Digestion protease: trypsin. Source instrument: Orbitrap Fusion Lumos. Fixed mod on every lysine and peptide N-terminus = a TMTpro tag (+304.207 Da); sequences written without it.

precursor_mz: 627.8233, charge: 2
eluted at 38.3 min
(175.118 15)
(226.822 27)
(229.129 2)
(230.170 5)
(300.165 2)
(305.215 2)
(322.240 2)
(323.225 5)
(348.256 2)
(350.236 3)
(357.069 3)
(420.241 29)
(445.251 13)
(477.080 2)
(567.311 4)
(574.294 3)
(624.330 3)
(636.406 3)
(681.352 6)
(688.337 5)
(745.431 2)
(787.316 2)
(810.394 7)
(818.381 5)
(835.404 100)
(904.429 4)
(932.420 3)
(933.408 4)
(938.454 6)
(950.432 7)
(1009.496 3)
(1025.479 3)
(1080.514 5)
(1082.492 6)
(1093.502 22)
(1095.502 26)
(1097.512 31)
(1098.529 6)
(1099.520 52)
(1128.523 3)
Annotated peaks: 175.118 is y1, 229.129 is y2-NH3, 300.165 is y3-NH3, 305.215 is tag ion, 420.241 is b1, 445.251 is y4, 567.311 is b2, 574.294 is y5, 624.330 is b3, 681.352 is b4, 688.337 is y7, 810.394 is b5, 818.381 is y8-NH3, 835.404 is y8, 938.454 is b6, 1009.496 is b7
Sequence: N[Deamidated]FGGEQAAR
Reliability: 99%
Elemental formula: C47[13C]7H84N14[15N]2O18; Monoisotopic mass: 1253.6325 Da; Precursor mass error: -0.4 ppm; Bond coverage: 8 of 8; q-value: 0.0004; Precursor neutral mass: 1253.632 Da